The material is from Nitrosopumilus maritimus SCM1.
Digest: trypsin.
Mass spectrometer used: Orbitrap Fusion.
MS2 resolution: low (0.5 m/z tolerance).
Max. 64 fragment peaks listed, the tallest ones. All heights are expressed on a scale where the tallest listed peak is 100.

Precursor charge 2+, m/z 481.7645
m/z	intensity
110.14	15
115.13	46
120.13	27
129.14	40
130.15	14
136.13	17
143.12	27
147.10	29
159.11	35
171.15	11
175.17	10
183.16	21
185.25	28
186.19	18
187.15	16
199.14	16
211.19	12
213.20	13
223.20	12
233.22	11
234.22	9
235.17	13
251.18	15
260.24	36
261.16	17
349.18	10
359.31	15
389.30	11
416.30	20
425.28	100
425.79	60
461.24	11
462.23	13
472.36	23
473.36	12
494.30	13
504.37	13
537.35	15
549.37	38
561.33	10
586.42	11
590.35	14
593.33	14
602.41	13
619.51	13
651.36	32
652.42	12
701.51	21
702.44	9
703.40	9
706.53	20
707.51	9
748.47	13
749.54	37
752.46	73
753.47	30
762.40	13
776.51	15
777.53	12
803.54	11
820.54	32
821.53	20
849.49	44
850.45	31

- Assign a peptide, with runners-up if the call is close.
  LPTFDELK
Certainty: 99%

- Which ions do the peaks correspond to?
  120.13 = F immonium, 129.14 = y1-H2O, 147.10 = y1, 183.16 = a2, 211.19 = b2, 260.24 = y2, 389.30 = y3, 425.28 = y7++, 504.37 = y4, 651.36 = y5, 652.42 = y5 M+1, 703.40 = b6, 752.46 = y6, 753.47 = y6 M+1, 849.49 = y7, 850.45 = y7 M+1

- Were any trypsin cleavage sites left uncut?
  None.

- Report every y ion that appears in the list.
  y1, y2, y3, y4, y5, y6 and y7.

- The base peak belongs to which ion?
  Peak m/z 425.28 -> y7++: the last 7 residues (PTFDELK), charge 2+.